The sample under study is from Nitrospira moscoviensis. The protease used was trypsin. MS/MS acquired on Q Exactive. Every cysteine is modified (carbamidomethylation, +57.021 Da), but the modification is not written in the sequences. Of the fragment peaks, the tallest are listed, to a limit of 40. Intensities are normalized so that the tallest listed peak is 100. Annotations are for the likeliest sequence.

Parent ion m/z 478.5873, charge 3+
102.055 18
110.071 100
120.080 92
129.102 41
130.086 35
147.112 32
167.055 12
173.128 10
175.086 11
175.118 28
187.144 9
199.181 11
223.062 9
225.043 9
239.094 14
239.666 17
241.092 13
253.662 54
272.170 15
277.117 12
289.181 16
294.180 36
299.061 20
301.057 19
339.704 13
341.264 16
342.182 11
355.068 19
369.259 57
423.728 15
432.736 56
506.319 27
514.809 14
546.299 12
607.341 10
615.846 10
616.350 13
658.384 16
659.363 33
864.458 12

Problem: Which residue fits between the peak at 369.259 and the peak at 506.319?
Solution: The step is 137.060; histidine (H) has residue mass 137.059 and matches it.

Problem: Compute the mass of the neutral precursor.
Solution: 1432.740 Da, obtained as 3 × (m/z − 1.00728).

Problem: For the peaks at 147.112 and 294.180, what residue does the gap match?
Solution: Measured gap 147.068 versus residue mass 147.068: a match to phenylalanine (F).

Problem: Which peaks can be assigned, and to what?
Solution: 147.112 y1 +K, 294.180 y2 +F, 369.259 b3 +RVI, 506.319 b4 +H, 253.662 b4²⁺, 289.181 b5²⁺ +A, 339.704 b6²⁺ +T, 864.458 b8 +AD, 432.736 b8²⁺, 129.102 y1-H2O, 130.086 y1-NH3, 120.080 b2-NH3²⁺, 423.728 b8-H2O²⁺, 341.264 a3, 277.117 FE internal, 102.055 Imm-E, 110.071 Imm-H

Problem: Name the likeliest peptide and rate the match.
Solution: RVIHATADFEFK
How sure: 0.99

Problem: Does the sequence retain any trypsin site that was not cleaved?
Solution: Missed after R1; count 1.

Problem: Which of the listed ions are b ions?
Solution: b3, b4, b5, b6 and b8.

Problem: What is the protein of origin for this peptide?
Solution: Cobalt-precorrin-8X methylmutase (cbiC, A0A0K2GAX8), residues 41 to 52.

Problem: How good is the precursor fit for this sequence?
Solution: Theoretical m/z = 478.5894, thus error = -4.3 ppm.